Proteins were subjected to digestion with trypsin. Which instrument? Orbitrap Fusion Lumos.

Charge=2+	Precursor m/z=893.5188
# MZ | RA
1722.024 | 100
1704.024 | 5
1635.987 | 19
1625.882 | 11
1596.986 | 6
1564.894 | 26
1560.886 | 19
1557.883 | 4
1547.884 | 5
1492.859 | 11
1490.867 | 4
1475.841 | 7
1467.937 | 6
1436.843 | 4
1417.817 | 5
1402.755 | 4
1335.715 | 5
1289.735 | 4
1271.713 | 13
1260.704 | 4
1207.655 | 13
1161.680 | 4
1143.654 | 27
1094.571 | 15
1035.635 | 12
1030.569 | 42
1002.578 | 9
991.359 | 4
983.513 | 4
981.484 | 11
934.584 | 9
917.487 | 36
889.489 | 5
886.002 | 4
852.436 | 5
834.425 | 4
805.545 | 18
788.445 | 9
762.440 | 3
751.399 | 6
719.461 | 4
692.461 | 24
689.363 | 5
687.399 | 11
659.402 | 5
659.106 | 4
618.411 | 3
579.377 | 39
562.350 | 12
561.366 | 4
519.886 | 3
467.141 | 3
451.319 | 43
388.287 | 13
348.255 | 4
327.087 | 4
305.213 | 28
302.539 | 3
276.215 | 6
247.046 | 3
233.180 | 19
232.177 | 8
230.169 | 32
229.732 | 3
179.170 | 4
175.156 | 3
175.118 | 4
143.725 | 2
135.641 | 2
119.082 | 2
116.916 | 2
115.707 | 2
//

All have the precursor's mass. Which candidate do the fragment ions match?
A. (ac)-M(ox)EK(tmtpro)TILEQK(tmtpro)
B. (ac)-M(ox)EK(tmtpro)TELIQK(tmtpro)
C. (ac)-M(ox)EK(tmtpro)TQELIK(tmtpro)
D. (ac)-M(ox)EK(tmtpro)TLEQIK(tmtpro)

Answer: B
Matching b and y ions: 10 for A, 14 for B, 8 for C and 10 for D.

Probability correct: 99%
Matched peaks: 305.213 (whole tag); 451.319 (y1); 561.366 (y2-H2O); 562.350 (y2-NH3); 579.377 (y2); 687.399 (b3-CH4SO); 692.461 (y3); 751.399 (b3); 788.445 (b4-CH4SO); 805.545 (y4); 834.425 (b4-H2O); 852.436 (b4); 917.487 (b5-CH4SO); 934.584 (y5); 981.484 (b5); 1030.569 (b6-CH4SO); 1035.635 (y6); 1094.571 (b6); 1143.654 (b7-CH4SO); 1207.655 (b7); 1271.713 (b8-CH4SO); 1335.715 (b8); 1467.937 (y7); 1596.986 (y8)